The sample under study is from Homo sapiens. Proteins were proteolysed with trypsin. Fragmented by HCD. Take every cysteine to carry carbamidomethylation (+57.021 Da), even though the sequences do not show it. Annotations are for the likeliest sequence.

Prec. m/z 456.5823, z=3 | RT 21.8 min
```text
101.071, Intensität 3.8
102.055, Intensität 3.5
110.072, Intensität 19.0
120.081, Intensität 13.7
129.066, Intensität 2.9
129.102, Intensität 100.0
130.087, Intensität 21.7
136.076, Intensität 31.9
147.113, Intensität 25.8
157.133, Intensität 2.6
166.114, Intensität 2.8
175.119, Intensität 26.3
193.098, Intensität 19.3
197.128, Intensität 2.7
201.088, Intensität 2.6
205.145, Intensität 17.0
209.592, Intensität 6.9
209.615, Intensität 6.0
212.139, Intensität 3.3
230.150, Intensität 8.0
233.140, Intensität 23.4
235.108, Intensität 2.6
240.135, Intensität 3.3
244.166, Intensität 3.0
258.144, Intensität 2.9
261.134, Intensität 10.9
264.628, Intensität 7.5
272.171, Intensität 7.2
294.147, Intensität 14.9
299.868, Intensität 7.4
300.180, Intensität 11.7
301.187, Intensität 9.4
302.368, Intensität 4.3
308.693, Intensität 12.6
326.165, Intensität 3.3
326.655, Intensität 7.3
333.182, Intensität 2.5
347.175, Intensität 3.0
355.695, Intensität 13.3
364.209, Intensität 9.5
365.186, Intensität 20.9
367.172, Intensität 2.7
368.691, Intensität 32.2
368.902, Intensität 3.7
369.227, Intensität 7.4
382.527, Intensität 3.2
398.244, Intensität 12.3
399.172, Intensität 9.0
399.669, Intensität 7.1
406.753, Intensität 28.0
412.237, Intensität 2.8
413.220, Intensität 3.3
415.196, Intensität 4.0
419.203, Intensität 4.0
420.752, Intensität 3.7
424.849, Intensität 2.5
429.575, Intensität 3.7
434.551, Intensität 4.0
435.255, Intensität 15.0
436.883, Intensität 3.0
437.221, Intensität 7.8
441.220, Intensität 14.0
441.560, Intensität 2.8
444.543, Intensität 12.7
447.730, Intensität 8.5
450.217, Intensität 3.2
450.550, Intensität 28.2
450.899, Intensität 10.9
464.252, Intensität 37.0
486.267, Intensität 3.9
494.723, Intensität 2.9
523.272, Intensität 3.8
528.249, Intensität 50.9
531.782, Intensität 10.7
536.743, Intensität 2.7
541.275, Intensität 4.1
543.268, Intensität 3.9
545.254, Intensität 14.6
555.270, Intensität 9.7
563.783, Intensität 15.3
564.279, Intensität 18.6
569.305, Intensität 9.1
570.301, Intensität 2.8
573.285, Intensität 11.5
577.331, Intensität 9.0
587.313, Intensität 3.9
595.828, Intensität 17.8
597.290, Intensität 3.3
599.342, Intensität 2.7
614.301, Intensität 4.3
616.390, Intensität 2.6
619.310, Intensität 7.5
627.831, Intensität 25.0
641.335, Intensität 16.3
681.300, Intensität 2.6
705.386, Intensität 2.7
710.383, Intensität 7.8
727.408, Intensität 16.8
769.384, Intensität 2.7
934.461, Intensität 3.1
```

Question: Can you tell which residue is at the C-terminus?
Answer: Lysine (K)

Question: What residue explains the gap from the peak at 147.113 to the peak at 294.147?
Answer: The residue mass of methionine (M) with oxidation is 147.035, which matches the gap of 147.034.

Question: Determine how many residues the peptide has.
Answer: Residues: 11.

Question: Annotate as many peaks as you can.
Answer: 101.07 is immonium Q, 129.10 is y1-H2O+, 130.09 is y1-NH3+, 136.08 is immonium Y, 147.11 is y1+, 230.15 is y2-CH4SO+, 264.63 is y4++, 294.15 is y2+, 300.18 is b5++, 301.19 is y3-CH4SO+, 347.18 is y3-H2O+, 355.70 is b6-NH3++, 364.21 is b6++, 365.19 is y3+, 412.24 is b7-NH3++, 420.75 is b7++, 464.25 is y4-CH4SO+, 486.27 is int KKND, 528.25 is y4+, 531.78 is y9-CH4SO++, 555.27 is y9-NH3++, 563.78 is y9++, 564.28 is y9++ iso1, 577.33 is y5-CH4SO+, 595.83 is y10-CH4SO++, 619.31 is y10-NH3++, 627.83 is y10++, 641.34 is y5+, 710.38 is b6-NH3+, 727.41 is b6+, 769.38 is y6+, 934.46 is y8-CH4SO+

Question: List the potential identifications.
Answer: LKKNDQIYAM[+15.9949]K
ID confidence: 0.99

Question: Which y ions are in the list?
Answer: y1, y2, y3, y4, y5, y6, y9 and y10.

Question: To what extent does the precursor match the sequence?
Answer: Taking 456.5832 as the calculated m/z, the error equals -2.0 ppm.

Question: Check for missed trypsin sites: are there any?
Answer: The number of missed sites is 2: after K2 and K3.

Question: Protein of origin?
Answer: Protein kinase C zeta type (PRKCZ, Q05513), residues 271 to 281.